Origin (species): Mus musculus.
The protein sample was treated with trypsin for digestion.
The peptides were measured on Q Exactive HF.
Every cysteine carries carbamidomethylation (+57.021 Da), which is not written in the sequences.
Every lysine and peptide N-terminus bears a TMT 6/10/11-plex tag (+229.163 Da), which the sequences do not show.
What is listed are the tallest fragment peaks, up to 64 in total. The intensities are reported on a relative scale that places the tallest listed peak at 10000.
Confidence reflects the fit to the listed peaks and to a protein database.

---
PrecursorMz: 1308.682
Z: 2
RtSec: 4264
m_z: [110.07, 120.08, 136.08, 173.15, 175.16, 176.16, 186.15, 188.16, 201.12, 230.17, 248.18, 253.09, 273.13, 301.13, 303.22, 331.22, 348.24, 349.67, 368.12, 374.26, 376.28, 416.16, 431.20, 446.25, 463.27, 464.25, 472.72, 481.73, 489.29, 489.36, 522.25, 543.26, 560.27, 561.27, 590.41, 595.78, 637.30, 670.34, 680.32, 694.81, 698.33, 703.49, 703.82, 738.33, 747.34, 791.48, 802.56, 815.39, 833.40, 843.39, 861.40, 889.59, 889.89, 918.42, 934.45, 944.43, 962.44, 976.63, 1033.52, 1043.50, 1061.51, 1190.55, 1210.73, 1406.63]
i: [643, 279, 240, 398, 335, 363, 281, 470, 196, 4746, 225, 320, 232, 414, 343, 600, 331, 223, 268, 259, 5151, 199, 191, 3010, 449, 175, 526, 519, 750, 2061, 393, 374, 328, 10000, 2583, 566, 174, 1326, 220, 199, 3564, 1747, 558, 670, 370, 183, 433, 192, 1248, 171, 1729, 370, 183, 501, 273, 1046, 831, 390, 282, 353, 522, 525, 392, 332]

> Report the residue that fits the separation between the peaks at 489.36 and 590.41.
It works out to 101.05, which fits threonine (T) (residue mass 101.05).

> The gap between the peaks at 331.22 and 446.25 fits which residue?
The interval measures 115.03 and matches aspartate (D), residue mass 115.03.

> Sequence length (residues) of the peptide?
It contains 19 residues.

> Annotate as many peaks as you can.
* 376.28 = y1+ +K
* 489.36 = y2+ +I
* 590.41 = y3+ +T
* 703.49 = y4+ +L
* 802.56 = y5+ +V
* 889.59 = y6+ +S
* 976.63 = y7+ +S
* 1210.73 = y9+ +SF
* 331.22 = b1+ +T
* 446.25 = b2+ +D
* 561.27 = b3+ +D
* 698.33 = b4+ +H
* 861.40 = b5+ +Y
* 962.44 = b6+ +T
* 1061.51 = b7+ +V
* 1190.55 = b8+ +E
* 1406.63 = b10+ +TD
* 703.82 = b10++
* 747.34 = b11++ +S
* 543.26 = b3-H2O+
* 680.32 = b4-H2O+
* 843.39 = b5-H2O+
* 944.43 = b6-H2O+
* 1043.50 = b7-H2O+
* 637.30 = b9-H2O++
* 694.81 = b10-H2O++
* 738.33 = b11-H2O++
* 303.22 = a1+
* 670.34 = a4+
* 833.40 = a5+
* 934.45 = a6+
* 1033.52 = a7+
* 201.12 = TV internal
* 253.09 = DH internal
* 273.13 = HY-CO internal
* 301.13 = HY internal
* 368.12 = DDH internal
* 416.16 = DHY internal
* 110.07 = imm(H)
* 120.08 = imm(F)
* 136.08 = imm(Y)
* 230.17 = cleaved tag

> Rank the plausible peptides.
TDDHYTVETDSFSSVLTIK
Confidence in the match: almost certain, 99%

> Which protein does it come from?
Titin (Ttn, A2ASS6), residues 19342 to 19360.

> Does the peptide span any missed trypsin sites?
The peptide contains none.

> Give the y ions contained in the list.
y1, y2, y3, y4, y5, y6, y7 and y9.